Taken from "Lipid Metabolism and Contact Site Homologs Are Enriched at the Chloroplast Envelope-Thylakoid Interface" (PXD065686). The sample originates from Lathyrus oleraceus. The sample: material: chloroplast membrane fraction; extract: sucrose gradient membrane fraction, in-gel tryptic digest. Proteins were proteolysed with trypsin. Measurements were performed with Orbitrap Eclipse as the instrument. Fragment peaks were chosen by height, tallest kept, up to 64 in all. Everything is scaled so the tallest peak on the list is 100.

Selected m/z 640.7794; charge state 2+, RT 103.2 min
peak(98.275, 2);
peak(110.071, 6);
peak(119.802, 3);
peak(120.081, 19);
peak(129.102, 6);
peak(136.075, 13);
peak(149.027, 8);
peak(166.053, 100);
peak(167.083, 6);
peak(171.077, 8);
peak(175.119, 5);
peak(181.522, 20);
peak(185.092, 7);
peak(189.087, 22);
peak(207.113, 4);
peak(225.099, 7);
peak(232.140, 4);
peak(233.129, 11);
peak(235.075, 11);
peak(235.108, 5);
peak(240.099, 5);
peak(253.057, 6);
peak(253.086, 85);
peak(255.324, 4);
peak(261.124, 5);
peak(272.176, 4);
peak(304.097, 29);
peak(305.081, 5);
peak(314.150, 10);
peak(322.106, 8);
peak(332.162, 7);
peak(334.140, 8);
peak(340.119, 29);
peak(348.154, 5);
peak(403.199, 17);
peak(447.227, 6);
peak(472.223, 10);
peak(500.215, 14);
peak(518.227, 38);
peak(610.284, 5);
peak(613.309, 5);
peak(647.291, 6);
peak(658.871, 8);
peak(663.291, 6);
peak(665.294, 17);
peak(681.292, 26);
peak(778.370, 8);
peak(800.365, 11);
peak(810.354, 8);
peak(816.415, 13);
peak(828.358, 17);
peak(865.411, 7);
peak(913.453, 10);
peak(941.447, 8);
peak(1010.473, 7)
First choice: YPSFADFLSSM(+15.99) (prob. 99%)
Modifications: oxidation on M11; Chemical formula: C59H81N11O19S; Precursor error: +0.9 ppm; Share of listed intensity explained: 70%; Bond coverage: 7 of 10; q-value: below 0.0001; From protein: NAD(P)-binding domain-containing protein (KIW84_072230, A0A9D4VLP0); Protein's organism: Pisum sativum; Precursor neutral mass: 1279.544 Da; Order taken from the database: Y1-P2, F4-D6
What each peak is:
| m/z | ion |
|---|---|
| 166.053 | y1 |
| 253.086 | y2 |
| 518.227 | int(PSFAD) |
| 340.119 | y3 |
| 681.292 | b6 |
| 189.087 | y2-CH4SO |
| 120.081 | F immonium |
| 403.199 | int(PSFA) |
| 828.358 | b7 |
| 665.294 | int(PSFADF) |
| 136.075 | Y immonium |
| 800.365 | a7 |
| 235.075 | y2-H2O |
| 233.129 | a2 |
| 314.150 | int(PSF-H2O) |
| 941.447 | b8 |
| 322.106 | y3-H2O |
| 334.140 | int(FAD) |
| 810.354 | b7-H2O |
| 1010.473 | b9-H2O |
| 332.162 | int(PSF) |
| 185.092 | int(PS) |
| 447.227 | int(ADFL) |
| 167.083 | int(PS-H2O) |
| 348.154 | b3 |
| 261.124 | b2 |
| 235.108 | int(SF) |
| 207.113 | int(SF-CO) |